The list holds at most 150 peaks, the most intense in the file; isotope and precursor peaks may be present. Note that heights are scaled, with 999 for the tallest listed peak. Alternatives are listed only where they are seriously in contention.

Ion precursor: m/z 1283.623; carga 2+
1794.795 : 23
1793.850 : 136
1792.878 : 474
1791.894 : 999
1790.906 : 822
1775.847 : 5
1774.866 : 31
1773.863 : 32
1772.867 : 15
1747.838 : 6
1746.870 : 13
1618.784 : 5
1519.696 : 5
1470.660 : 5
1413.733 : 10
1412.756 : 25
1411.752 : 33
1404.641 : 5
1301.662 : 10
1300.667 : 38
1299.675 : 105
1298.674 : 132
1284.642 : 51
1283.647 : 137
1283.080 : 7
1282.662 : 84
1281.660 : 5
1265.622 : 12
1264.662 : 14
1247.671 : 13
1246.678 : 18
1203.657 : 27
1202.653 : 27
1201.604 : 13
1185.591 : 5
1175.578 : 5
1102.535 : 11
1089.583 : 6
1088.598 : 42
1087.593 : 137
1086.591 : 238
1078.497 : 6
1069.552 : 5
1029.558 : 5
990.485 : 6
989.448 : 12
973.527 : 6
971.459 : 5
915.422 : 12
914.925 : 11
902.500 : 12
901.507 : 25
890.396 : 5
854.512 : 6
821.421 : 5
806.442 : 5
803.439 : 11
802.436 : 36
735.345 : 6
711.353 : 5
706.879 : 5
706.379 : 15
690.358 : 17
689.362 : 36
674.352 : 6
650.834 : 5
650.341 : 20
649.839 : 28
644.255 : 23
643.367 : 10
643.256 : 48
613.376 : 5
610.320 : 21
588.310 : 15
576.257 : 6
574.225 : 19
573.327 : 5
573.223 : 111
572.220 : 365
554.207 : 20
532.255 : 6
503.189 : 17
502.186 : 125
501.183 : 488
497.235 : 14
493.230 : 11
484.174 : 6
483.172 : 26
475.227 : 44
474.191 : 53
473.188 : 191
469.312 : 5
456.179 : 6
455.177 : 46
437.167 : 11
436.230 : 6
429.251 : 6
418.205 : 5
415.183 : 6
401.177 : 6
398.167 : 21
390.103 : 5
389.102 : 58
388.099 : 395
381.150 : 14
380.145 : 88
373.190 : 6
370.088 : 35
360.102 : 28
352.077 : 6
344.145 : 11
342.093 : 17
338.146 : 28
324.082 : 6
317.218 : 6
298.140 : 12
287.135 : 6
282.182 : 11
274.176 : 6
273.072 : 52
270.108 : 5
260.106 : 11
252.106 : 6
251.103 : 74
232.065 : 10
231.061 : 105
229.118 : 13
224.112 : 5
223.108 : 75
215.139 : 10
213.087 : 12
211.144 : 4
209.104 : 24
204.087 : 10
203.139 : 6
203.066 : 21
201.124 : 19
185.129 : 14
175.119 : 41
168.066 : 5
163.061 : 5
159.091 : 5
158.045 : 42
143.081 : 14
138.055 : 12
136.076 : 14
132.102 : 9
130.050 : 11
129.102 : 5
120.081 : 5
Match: ASSSSVEKSYELPDGQVITIGNER (prob. 90%)
Mods: none | Elemental formula: C108H176N30O42 | Share of listed intensity explained: 30% | Bonds covered: 13 of 23 | Protein: Putative beta-actin-like protein 3 (POTEKP, Q9BYX7) | Species: Homo sapiens | Order not fixed by the main ion series: A1-K8, S9-E11, N22-E23
Peak labels:
1790.906	y16
1086.591	y10
1087.593	y10 13C
1298.674	y12
1299.675	y12 13C
380.145	SYE internal
475.227	y4
1088.598	y10 13C2
175.119	y1
1300.667	y12 13C2
689.362	y6
802.436	y7
1411.752	y13
1773.863	y16-NH3
1774.866	y16-NH3 13C
649.839	y12++
1412.756	y13 13C
901.507	y8
398.167	PDGQ internal
610.320	PDGQVI internal
650.341	y12++ 13C
588.310	y5
706.379	y13++
1772.867	y16-H2O
497.235	PDGQV internal
381.150	SYE internal 13C
136.076	imm Y
1201.604	y11
803.439	y7 13C
493.230	SYEL internal
1301.662	y12 13C3
287.135	y2-NH3
401.177	y3-NH3
1069.552	y10-NH3
1029.558	y9
1519.696	b15-H2O
706.879	y13++ 13C
1281.660	y12-NH3
418.205	y3
270.108	PDG internal

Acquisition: The sample comes from Homo sapiens. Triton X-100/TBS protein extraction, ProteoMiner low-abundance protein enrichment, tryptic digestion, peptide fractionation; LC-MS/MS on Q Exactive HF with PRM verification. The sample: material: liver tissue; method: LC-MS/MS, Q Exactive HF. The peptide ions were fragmented by HCD.